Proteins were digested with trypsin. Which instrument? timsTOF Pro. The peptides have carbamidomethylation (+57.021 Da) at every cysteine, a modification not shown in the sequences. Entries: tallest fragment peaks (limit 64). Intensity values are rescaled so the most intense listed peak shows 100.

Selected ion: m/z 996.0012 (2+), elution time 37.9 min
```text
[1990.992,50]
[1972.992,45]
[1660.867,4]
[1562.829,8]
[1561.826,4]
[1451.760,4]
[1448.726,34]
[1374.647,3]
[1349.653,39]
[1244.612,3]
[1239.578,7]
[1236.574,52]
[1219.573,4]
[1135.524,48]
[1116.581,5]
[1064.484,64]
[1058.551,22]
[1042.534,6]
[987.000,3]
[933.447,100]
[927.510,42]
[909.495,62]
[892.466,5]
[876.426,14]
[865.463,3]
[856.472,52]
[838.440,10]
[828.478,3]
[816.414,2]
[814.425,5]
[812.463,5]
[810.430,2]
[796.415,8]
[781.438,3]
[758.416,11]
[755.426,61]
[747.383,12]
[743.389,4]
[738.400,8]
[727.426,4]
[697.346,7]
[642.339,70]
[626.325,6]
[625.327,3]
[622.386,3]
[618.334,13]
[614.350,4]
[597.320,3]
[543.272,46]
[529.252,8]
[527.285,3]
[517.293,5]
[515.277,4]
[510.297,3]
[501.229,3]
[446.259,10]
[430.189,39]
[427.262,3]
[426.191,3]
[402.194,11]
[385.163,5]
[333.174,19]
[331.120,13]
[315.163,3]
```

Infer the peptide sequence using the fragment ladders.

The neutral mass of the precursor (m/z 996.0012, 2+) is 1989.988 Da.

Reading the y ions from the C-terminus, with water plus a proton (19.018) as the start:
y ion 333.174: +314.156 = perhaps K + W, or Q + W (order unknown)
y ion 446.259: +113.085 = L/I
y ion 517.293: +71.034 = A
y ion 618.334: +101.041 = T
y ion 747.383: +129.049 = E
y ion 876.426: +129.043 = E
y ion 933.447: +57.021 = G
y ion 1064.484: +131.037 = M
y ion 1135.524: +71.040 = A
y ion 1236.574: +101.050 = T
y ion 1349.653: +113.079 = L/I
y ion 1448.726: +99.073 = V
y ion 1660.867: +212.141 = perhaps L/I + V (order unknown)
Last y ion to MH+: 330.13 = an open gap

b-ion series, N-terminus onward, starting at 1.007 (a proton):
b ion 331.120: +330.113 = an open gap
b ion 430.189: +99.069 = V
b ion 543.272: +113.083 = L/I
b ion 642.339: +99.067 = V
b ion 755.426: +113.087 = L/I
b ion 856.472: +101.046 = T
b ion 927.510: +71.038 = A
b ion 1058.551: +131.041 = M
b ion 1244.612: +186.061 = perhaps W, or A + D, or E + G (order unknown)

These steps get as far as <gap 330.113>VLVLTAMGEETAL<gap 314.156>, leaving the gaps open. Read L as L or I.

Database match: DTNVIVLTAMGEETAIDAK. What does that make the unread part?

The gap of 330.113 is DTN, calculated 330.118.
The gap of 314.156 is DAK, calculated 314.159.
Peptide mass: 1989.993 Da (calculated).

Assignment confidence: very strong
Peak labels:
m/z 315.163: y3-H2O
m/z 331.120: b3
m/z 333.174: y3
m/z 402.194: a4
m/z 430.189: b4
m/z 446.259: y4
m/z 515.277: a5
m/z 517.293: y5
m/z 543.272: b5
m/z 614.350: a6
m/z 618.334: y6
m/z 642.339: b6
m/z 727.426: a7
m/z 738.400: b7-NH3
m/z 747.383: y7
m/z 755.426: b7
m/z 828.478: a8
m/z 856.472: b8
m/z 876.426: y8
m/z 909.495: b9-H2O
m/z 927.510: b9
m/z 933.447: y9
m/z 987.000: precursor-H2O++
m/z 1058.551: b10
m/z 1064.484: y10
m/z 1135.524: y11
m/z 1236.574: y12
m/z 1244.612: b12
m/z 1349.653: y13
m/z 1448.726: y14
m/z 1660.867: y16
m/z 1990.992: precursor